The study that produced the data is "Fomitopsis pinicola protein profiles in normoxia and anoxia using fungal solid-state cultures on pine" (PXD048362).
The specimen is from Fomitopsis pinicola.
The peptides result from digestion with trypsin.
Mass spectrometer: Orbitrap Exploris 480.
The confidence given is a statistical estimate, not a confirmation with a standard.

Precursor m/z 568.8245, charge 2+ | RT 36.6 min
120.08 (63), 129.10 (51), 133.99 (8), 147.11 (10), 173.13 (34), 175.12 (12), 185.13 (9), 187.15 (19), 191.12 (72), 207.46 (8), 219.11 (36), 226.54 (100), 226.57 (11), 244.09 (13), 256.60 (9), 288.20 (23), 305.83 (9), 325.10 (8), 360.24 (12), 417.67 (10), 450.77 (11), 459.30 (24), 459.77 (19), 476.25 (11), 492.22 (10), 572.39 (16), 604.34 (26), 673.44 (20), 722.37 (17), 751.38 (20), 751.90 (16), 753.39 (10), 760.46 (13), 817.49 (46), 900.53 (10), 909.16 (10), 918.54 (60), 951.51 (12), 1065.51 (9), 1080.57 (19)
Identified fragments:
- y1, 147.11
- y3, 360.24
- y4, 459.30
- y5, 572.39
- y6, 673.44
- y8, 817.49
- y9, 918.54
- y9^2+, 459.77
- b2, 219.11
- y1-H2O, 129.10
- y9-H2O, 900.53
- y9-H2O^2+, 450.77
- a2, 191.12
- F immonium, 120.08
Plausible peptides:
  AFTGSTLVGRK [99%]
Formula: C50H85N15O15
Theoretical neutral mass: 1135.6350 Da
Precursor error: -0.4 ppm
Intensity explained: 50%
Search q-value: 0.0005
Observed mass: 1135.634 Da
Peptide ends: one end was not made by the enzyme
Order not shown by the fragments: A1-F2, G4-S5, G9-R10